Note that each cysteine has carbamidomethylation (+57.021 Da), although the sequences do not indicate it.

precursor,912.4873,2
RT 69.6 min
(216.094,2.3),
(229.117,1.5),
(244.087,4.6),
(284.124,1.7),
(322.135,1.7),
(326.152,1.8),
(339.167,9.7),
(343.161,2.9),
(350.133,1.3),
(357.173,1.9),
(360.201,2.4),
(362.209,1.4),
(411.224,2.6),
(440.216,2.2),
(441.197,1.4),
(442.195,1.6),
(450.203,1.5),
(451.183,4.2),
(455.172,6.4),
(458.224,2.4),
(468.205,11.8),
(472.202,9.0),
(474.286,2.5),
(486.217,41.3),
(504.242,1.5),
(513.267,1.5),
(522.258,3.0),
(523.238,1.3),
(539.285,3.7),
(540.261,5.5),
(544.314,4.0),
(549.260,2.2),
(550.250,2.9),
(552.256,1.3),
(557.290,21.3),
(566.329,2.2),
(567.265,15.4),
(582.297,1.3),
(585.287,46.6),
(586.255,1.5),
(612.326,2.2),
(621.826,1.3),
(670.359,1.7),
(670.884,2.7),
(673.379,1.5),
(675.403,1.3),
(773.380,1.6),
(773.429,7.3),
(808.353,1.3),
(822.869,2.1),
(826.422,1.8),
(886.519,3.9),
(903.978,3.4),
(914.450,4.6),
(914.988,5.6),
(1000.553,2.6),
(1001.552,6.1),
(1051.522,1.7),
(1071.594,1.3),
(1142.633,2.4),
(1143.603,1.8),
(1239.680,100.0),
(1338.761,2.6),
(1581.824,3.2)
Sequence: ELNEVPAANITQALQGR
ID confidence: 99%
Could also be: none close
Modified residues: none | Molecular formula: C77H130N24O27 | Monoisotopic mass: 1822.9537 Da | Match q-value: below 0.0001 | From protein: TonB-linked outer membrane protein, SusC/RagA family (SAMN05444388_11739, A0A1M5VFT2) | Organism: Flavobacterium johnsoniae | Observed mass: 1822.960 Da | Order not shown by the fragments: E1-L2, T11-Q12, A13-L14, Q15-R17
Annotation: 360.201 -> y3 +QGR, 544.314 -> y5 +AL, 773.429 -> y7 +TQ, 886.519 -> y8 +I, 1000.553 -> y9 +N, 1071.594 -> y10 +A, 1142.633 -> y11 +A, 1239.680 -> y12 +P, 1338.761 -> y13 +V, 1581.824 -> y15 +NE, 357.173 -> b3 +ELN, 486.217 -> b4 +E, 585.287 -> b5 +V, 1051.522 -> b10, 339.167 -> b3-H2O, 468.205 -> b4-H2O, 458.224 -> a4, 557.290 -> a5, 903.978 -> precursor-NH3++, 229.117 -> int. EV, 343.161 -> int. NEV, 440.216 -> int. NEVP

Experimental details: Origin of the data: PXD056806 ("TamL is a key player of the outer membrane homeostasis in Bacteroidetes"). The specimen is from Flavobacterium johnsoniae. Enzyme: trypsin. Instrument used: timsTOF Pro.